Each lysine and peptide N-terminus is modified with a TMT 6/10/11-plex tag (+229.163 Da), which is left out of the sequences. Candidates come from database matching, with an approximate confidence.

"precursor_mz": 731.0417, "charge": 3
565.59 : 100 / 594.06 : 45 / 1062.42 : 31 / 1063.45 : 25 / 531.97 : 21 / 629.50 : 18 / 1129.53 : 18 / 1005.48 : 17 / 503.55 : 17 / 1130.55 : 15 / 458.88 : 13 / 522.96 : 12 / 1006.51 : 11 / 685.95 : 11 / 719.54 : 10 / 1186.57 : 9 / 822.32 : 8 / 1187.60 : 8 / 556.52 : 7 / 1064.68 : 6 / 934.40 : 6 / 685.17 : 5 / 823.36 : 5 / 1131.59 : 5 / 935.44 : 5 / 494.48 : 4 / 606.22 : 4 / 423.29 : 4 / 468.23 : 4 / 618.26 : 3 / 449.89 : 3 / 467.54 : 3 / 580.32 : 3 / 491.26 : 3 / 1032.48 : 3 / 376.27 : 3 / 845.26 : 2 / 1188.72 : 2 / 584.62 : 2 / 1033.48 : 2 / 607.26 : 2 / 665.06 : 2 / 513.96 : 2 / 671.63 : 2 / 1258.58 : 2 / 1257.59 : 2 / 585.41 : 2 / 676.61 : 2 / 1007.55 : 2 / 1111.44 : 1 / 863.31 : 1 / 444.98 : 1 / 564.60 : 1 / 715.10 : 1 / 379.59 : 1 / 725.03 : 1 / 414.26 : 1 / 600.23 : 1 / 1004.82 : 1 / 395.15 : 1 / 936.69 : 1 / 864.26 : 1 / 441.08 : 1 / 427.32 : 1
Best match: ADTTTGSAAGPPLSEDDK (99%)
PTMs: only the fixed ones | Elemental formula: C86[13C]8H153N21[15N]2O36 | Precursor mass error: -1.1 ppm | Source protein: Histone-lysine N-methyltransferase EHMT1 (EHMT1, Q9H9B1) | Protein positions: 667-684 | Order taken from the database: A1-T4, T5-A8, P12-L13, S14-E15
Fragment annotation: y1 (376.27); y2 (491.26); b9²⁺ (503.55); b10-H2O²⁺ (522.96); b10²⁺ (531.97); y8²⁺ (565.59); b11²⁺ (580.32); y9²⁺ (594.06); y3 (606.22); y3 iso1 (607.26); b4 (618.26); y10²⁺ (629.50); y5 (822.32); y5 iso1 (823.36); b8 (934.40); b9 (1005.48); b9 iso1 (1006.51); y7 (1032.48); y7 iso1 (1033.48); b10 (1062.42); b10 iso1 (1063.45); y8 (1129.53); y8 iso1 (1130.55); y9 (1186.57); y9 iso1 (1187.60); y10 (1257.59)

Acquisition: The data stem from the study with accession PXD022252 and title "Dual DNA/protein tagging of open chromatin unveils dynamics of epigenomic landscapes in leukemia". Material from Homo sapiens was analysed. Recorded for this sample: material: nuclear lysate; extract: streptavidin enrichment of biotin-tagged chromatin proteins. Enzyme: trypsin. Fragmentation: CID; instrument: LTQ Orbitrap. Fragment m/z values are accurate only to about 0.5.